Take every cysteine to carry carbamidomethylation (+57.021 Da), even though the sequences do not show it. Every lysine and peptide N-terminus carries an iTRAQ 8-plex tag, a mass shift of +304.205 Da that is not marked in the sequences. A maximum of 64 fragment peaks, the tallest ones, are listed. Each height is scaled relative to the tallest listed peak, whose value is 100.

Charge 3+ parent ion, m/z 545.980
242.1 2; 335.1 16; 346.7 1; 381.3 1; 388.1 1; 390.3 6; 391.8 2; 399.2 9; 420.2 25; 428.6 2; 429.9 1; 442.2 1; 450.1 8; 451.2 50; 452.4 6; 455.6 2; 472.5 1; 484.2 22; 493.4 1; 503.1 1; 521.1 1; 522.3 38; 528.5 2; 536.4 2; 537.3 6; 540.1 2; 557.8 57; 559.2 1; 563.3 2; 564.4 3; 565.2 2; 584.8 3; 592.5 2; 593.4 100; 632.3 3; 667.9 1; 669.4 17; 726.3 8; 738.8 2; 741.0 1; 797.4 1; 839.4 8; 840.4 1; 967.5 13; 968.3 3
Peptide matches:
1. EEYLQFAK [0.99]
Mods: only the fixed ones | Calculated mass: 1634.9129 Da | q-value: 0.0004 | Neutral mass: 1634.918 Da | Order not shown by the fragments: E1-E2
Fragment ions: 451.2 [y1]; 522.3 [y2]; 669.4 [y3]; 335.1 [y3++]; 399.2 [y4++]; 455.6 [y5++]; 537.3 [y6++]; 563.3 [b2]; 726.3 [b3]; 839.4 [b4]; 420.2 [b4++]; 967.5 [b5]; 484.2 [b5++]; 557.8 [b6++]; 593.4 [b7++]; 390.3 [y4-H2O++]; 452.4 [y1 M+1]; 840.4 [b4 M+1]; 968.3 [b5 M+1]

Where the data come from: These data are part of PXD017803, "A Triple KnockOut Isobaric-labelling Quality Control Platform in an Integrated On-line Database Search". Source organism: Saccharomyces cerevisiae. The study presents a quality control platform for isobaric-tag (TMTpro) quantification built on a Triple Knock-Out yeast digest standard, in which knockout channels reveal ratio compression from ion interference. Labelled standard digests are acquired with different acquisition methods to compare interference and instrument performance. Enzyme: trypsin. Fragmentation type: CID. Fragment masses are of low resolution, good to about 0.5 m/z.